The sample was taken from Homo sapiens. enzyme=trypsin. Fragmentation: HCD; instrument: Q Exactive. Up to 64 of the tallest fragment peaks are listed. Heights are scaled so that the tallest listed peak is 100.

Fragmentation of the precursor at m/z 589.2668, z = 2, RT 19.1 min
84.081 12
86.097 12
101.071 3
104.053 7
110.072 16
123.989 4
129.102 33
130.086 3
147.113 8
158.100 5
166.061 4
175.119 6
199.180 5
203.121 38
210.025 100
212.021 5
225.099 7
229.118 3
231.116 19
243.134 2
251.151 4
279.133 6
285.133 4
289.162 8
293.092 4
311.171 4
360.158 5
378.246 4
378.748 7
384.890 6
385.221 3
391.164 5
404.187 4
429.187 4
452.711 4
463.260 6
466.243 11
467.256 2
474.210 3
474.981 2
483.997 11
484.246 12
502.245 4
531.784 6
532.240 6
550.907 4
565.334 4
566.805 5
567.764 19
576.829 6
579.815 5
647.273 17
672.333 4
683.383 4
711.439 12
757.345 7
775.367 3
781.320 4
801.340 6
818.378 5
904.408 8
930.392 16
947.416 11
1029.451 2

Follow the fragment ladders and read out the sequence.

Precursor neutral mass is 1176.519 Da (m/z 589.2668, charge state 2+).

y fragments, read from the C-terminus, starting with one water and one proton (19.018):
y1 175.119: +156.101 = R
y? 289.162: +114.043 = a mass that would fit N, or G + G
y? 404.187: +115.025 = D
y? 647.273: +243.086 = perhaps D + Q, or E + N, or G + W (order unknown)
y? 818.378: +171.105 = K(+43.01)
y? 947.416: +129.038 = E
The last y ion falls 230.11 short of MH+, which corresponds to perhaps M + V (order unknown)

b series, read from the N-terminus, beginning at a proton (1.007):
b2 231.116: +230.109 = perhaps E + T, or M + V (order unknown)
b3 360.158: +129.042 = E

The steps fix {230.109}EK[+43.0058]{243.086}D{114.043}R, where a mass stands for residues that they leave open.

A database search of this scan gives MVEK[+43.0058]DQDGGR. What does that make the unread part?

- MV: calculated 230.109, observed 230.109
- DQ: calculated 243.086, observed 243.086
- GG: calculated 114.043, observed 114.043
The whole peptide comes to 1176.519 Da, against 1176.519 measured.

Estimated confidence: probable
Labelled peaks: a2 203.121; b2 231.116; y6 647.273; y8-17 930.392; y8 947.416; y3 289.162; imm M 104.053; y1 175.119; y7-17 801.340; y7 818.378; b3 360.158; y4 404.187; imm Q 101.071; y8^2+ 474.210; y9-17 1029.451